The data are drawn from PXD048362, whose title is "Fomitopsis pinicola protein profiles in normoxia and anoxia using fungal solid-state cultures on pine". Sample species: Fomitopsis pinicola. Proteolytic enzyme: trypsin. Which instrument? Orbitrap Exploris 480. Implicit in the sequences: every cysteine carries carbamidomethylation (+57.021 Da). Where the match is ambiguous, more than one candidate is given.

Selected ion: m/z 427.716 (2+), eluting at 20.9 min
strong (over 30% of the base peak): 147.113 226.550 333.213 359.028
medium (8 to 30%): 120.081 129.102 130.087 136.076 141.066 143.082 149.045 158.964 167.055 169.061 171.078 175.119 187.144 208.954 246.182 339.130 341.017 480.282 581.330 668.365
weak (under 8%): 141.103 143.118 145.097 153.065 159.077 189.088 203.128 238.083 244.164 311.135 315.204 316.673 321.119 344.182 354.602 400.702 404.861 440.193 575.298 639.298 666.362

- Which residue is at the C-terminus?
  K, lysine.

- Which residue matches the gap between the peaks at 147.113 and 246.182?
  Difference 99.069, in line with valine (V) (residue mass 99.068).

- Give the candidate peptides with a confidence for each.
  EGSTFSVK, 0.99

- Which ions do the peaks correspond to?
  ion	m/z
y1	147.113
y2	246.182
y3	333.213
y4	480.282
y5	581.330
y6	668.365
y1-H2O	129.102
y1-NH3	130.087
y3-H2O	315.204
b2-H2O	169.061
a2	159.077
immonium F	120.081

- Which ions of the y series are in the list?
  y1, y2, y3, y4, y5 and y6.

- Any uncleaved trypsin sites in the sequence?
  It has none.

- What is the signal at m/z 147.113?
  Ion y1 is the peak at m/z 147.113: the last residue (K), charge 1+.